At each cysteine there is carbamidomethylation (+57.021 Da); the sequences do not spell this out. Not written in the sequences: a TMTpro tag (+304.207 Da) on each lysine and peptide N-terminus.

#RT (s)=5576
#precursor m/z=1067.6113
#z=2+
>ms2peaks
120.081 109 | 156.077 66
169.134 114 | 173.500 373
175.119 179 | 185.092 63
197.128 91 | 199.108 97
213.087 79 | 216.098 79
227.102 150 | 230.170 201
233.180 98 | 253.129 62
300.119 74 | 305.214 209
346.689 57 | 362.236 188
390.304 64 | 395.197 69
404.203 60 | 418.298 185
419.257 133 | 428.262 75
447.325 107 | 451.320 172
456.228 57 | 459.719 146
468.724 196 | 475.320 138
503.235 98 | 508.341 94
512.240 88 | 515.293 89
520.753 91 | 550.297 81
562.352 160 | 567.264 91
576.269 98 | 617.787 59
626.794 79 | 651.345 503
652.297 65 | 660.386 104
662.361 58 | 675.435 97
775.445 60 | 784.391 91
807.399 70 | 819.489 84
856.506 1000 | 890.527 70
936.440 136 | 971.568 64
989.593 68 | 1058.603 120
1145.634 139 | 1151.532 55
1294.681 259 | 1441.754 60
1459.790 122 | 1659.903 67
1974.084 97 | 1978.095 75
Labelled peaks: 175.119 y1 +R; 428.262 y4 +PVG; 515.293 y5 +S; 662.361 y6 +F; 775.445 y7 +L; 971.568 y9 +PV; 1058.603 y10 +S; 1145.634 y11 +S; 1459.790 y15; 1659.903 y17 +SL; 362.236 b1 +G; 475.320 b2 +L; 562.352 b3 +S; 675.435 b4 +L; 819.489 b6 +GS; 890.527 b7 +A; 989.593 b8 +V; 856.506 y8-H2O; 447.325 a2; 216.098 internal-GSA; 120.081 imm F; 305.214 intact tag
Sequences that fit:
* GLSLGSAVSSPVLFSPVGR | 0.99
Modifications: only the fixed ones | Molecular formula: C90[13C]7H161N23[15N]2O28 | Error: -1.8 ppm | Backbone bonds with an ion: 14 of 18 | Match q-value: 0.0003 | Neutral mass: 2133.208 Da | Order taken from the database: G5-S6, P11-V12, P16-G18

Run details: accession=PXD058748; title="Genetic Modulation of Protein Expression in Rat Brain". Organism(s): Rattus norvegicus. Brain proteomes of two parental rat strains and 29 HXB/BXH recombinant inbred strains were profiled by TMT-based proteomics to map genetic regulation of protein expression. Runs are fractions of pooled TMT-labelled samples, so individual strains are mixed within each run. The protein sample was treated with trypsin for digestion. Precursors were fragmented using HCD; instrument: Orbitrap Fusion.